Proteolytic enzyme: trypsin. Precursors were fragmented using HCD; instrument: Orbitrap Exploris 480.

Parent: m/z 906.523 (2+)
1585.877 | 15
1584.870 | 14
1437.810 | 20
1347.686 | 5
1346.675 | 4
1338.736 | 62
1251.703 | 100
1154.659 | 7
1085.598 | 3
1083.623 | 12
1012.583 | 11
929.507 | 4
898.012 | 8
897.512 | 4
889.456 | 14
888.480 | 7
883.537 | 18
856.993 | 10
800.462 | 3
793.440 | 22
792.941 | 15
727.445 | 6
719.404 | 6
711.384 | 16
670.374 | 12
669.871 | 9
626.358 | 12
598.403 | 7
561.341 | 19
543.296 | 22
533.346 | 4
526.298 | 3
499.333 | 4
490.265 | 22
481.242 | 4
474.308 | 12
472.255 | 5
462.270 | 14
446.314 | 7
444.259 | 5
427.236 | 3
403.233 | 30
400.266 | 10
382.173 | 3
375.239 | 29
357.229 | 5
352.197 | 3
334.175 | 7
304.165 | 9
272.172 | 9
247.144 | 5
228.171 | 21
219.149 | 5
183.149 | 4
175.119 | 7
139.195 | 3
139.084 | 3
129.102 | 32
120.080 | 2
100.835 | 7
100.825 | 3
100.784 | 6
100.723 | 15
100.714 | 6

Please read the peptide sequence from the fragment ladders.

From precursor m/z 906.523 and charge 2+, the neutral mass comes to 1811.031 Da.

From a start of water plus a proton (19.018), the y ions read from the C-terminal end:
y1 175.119: +156.101 = R
y2 272.172: +97.053 = P
y3 400.266: +128.094 = K
y4 499.333: +99.067 = V
y5 598.403: +99.070 = V
y6 727.445: +129.042 = E
y 883.537: +156.092 = a gap that could be R, or G + V
y 1012.583: +129.046 = E
y 1083.623: +71.040 = A
y 1154.659: +71.036 = A
y 1251.703: +97.044 = P
y 1338.736: +87.033 = S
y 1437.810: +99.074 = V
y 1584.870: +147.060 = F
Between the last y ion and the whole peptide (MH+): 227.17 = a gap that could be K + V

We read the b series from the N-terminus, starting from a proton (1.007):
b2 228.171: +227.164 = a gap that could be K + V
b3 375.239: +147.068 = F
b4 474.308: +99.069 = V
b5 561.341: +87.033 = S
b 800.462: +239.121 = an unassigned stretch
b 929.507: +129.045 = E
b 1085.598: +156.091 = a gap that could be R, or G + V

So far the sequence reads <gap 227.164>FVSPAAE<gap 156.091>EVVKPR, with masses in place of the unread parts.

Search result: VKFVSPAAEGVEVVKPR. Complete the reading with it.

Gap 227.164 -> VK (227.163)
Gap 156.091 -> GV (156.090)
Whole peptide: calculated 1811.031 Da, measured 1811.031.

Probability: 0.99
Peak annotations:
120.080: immonium F
175.119: y1
219.149: int(FV-28)
228.171: b2
247.144: int(FV)
272.172: y2
334.175: int(FVS)
357.229: b3-18
375.239: b3
400.266: y3
446.314: a4
462.270: int(KFVS)
474.308: b4
499.333: y4
533.346: a5
543.296: b11^2
561.341: b5
598.403: y5
626.358: y12^2
669.871: y13^2
670.374: y13^2 M+1
719.404: y14^2
727.445: y6
792.941: y15^2
793.440: y15^2 M+1
800.462: b8
856.993: y16^2
883.537: y8
897.512: precursor-18^2
898.012: precursor-17^2
929.507: b9
1012.583: y9
1083.623: y10
1085.598: b11
1154.659: y11
1251.703: y12
1338.736: y13
1437.810: y14
1584.870: y15
1585.877: y15 M+1